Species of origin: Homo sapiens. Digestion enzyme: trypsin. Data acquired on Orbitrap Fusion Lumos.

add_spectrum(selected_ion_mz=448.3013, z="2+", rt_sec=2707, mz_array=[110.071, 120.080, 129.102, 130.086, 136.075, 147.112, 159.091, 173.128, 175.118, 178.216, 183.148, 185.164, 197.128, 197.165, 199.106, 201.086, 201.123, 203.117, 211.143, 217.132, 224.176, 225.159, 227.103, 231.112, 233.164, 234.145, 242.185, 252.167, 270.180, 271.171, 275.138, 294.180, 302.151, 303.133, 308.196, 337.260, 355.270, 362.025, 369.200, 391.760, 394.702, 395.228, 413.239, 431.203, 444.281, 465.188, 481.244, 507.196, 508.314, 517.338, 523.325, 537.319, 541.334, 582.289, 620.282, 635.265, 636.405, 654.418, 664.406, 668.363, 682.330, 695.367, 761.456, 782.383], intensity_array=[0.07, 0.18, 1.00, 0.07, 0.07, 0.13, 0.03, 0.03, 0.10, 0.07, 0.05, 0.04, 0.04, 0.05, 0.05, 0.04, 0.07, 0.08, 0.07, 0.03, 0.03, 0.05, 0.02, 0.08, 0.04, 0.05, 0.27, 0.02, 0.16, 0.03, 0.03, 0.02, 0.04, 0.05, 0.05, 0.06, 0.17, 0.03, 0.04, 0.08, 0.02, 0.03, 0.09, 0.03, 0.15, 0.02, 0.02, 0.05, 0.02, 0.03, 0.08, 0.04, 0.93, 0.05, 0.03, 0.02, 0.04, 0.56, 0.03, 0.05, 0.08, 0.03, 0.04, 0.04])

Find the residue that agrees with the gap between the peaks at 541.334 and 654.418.
A gap of 113.084 fits leucine or isoleucine (L/I), residue mass 113.084.

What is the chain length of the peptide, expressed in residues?
It has 8 residues.

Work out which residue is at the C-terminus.
Residue: lysine (K).

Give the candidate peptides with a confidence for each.
#1 LKLPPLSK	very strong

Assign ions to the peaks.
- 147.112: y1
- 234.145: y2
- 444.281: y4
- 541.334: y5
- 271.171: y5^2+
- 654.418: y6
- 391.760: y7^2+
- 242.185: b2
- 355.270: b3
- 129.102: y1-H2O
- 130.086: y1-NH3
- 523.325: y5-H2O
- 636.405: y6-H2O
- 224.176: b2-H2O
- 225.159: b2-NH3
- 337.260: b3-H2O
- 173.128: internal-LS-CO
- 183.148: internal-LP-CO
- 201.123: internal-LS
- 211.143: internal-LP
- 308.196: internal-LPP
- 395.228: internal-PPLS

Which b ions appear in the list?
b2 and b3.